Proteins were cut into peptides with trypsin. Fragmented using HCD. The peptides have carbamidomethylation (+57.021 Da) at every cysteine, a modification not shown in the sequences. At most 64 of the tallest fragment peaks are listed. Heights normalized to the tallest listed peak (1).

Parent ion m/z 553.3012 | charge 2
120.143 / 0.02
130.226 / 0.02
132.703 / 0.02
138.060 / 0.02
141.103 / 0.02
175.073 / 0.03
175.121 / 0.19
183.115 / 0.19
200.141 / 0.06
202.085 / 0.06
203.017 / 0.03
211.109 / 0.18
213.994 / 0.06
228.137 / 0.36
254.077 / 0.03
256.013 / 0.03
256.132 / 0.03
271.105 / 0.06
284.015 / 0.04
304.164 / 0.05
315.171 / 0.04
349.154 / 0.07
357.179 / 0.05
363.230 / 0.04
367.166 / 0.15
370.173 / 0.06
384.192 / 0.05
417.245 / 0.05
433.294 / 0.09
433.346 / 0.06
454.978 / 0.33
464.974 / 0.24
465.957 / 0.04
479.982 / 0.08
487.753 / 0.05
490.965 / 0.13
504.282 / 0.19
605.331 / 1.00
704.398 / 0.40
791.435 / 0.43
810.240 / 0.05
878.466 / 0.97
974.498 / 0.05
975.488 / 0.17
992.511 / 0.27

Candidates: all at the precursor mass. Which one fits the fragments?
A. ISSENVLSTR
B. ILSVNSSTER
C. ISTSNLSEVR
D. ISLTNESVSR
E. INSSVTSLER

E
Tally of matched b and y ions: 2 for A, 3 for B, 2 for C, 2 for D and 11 for E.

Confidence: 0.99
Identified fragments:
175.121: y1
304.164: y2
417.245: y3
504.282: y4
605.331: y5
704.398: y6
791.435: y7
878.466: y8
992.511: y9
228.137: b2
315.171: b3
974.498: y9-18
975.488: y9-17
487.753: y9-18^2
211.109: b2-17
384.192: b4-18
200.141: a2
175.073: internal SS
202.085: internal NS